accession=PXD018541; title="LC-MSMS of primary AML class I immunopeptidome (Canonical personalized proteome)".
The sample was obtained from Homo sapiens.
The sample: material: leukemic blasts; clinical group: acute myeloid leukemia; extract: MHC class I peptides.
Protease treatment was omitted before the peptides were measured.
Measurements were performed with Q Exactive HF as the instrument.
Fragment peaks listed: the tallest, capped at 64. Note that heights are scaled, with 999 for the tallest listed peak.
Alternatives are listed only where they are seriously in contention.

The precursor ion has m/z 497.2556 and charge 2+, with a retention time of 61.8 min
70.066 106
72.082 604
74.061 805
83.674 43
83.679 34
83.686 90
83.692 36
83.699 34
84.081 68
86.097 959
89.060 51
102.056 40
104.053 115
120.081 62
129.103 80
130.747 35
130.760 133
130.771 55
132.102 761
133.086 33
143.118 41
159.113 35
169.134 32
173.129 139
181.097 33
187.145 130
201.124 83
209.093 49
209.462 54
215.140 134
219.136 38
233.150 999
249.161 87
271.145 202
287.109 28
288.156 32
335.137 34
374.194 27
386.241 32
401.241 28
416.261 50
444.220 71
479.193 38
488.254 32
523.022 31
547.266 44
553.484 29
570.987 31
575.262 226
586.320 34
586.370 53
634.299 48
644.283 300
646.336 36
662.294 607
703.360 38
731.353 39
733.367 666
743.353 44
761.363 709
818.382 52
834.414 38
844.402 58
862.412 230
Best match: DRTAMSVTL
Assignment confidence: 0.99
Modified residues: none
Chemical formula: C40H72N12O15S
Calculated monoisotopic mass: 992.4961 Da
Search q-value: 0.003
Taxon: Homo sapiens
Stretches of unproven order: D1-A4
Ions assigned:
m/z 132.10: y1+ +L
m/z 233.15: y2+ +T
m/z 444.22: b4+
m/z 575.26: b5+ +M
m/z 662.29: b6+ +S
m/z 761.36: b7+ +V
m/z 862.41: b8+ +T
m/z 215.14: y2-H2O+
m/z 401.24: y4-H2O+
m/z 644.28: b6-H2O+
m/z 743.35: b7-H2O+
m/z 844.40: b8-H2O+
m/z 547.27: a5+
m/z 634.30: a6+
m/z 733.37: a7+
m/z 834.41: a8+
m/z 488.25: precursor-H2O++
m/z 173.13: int VT-CO
m/z 201.12: int VT
m/z 288.16: int SVT
m/z 72.08: V immonium
m/z 74.06: T immonium
m/z 86.10: L/I immonium
m/z 104.05: M immonium